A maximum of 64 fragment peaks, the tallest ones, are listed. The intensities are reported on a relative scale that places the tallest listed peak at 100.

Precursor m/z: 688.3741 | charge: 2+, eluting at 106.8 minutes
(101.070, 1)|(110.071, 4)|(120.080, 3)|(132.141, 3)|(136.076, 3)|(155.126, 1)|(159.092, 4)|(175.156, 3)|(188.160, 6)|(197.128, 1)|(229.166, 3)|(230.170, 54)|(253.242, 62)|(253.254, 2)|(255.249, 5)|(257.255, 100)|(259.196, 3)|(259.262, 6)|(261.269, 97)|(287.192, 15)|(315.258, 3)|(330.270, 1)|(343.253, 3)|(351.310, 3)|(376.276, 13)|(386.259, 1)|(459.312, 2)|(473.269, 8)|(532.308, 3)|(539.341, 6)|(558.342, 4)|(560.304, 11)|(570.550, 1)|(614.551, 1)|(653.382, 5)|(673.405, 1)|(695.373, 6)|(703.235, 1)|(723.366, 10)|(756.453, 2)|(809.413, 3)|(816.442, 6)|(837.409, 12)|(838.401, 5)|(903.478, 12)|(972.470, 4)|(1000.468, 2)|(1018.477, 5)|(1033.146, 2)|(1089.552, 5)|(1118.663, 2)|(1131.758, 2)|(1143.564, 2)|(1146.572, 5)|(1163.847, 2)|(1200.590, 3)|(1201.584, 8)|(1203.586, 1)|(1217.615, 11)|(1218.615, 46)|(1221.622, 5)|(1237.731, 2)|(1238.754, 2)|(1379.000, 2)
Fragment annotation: 376.276 (y(1) +K(tmt)) | 539.341 (y(2) +Y) | 653.382 (y(3) +N) | 816.442 (y(4) +Y) | 903.478 (y(5) +S) | 1089.552 (y(6) +W) | 287.192 (b(1) +(tmt)-G) | 473.269 (b(2) +W) | 560.304 (b(3) +S) | 723.366 (b(4) +Y) | 837.409 (b(5) +N) | 1000.468 (b(6) +Y) | 259.196 (a(1)) | 532.308 (a(3)) | 695.373 (a(4)) | 809.413 (a(5)) | 136.076 (Imm-Y) | 159.092 (Imm-W) | 230.170 (whole tag)
Peptide: (tmt)-GWSYNYK(tmt)
Confidence: 99%
Modified residues: a TMT 6/10/11-plex tag on the N-terminus and a TMT 6/10/11-plex tag on K7
Molecular formula: C60[13C]8H96N12[15N]2O16
Mass error: -0.1 ppm
From protein: Uncharacterized protein (MGAL_10B009692, A0A8B6ECT0)
Position in protein: 370-376
Species: Mytilus galloprovincialis
Neutral mass: 1374.734 Da

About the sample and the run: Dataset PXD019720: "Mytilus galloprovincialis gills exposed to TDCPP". Sample from Mytilus galloprovincialis. The sample: run type: fraction series; material: gills; mixed conditions: control, solvent control (acetone) and TDCPP 10 µg/L at 7 and 28 days; extract: high pH reversed-phase peptide fraction; fraction: fraction 7. Protein digestion was performed with trypsin. Instrument used: LTQ Orbitrap Elite.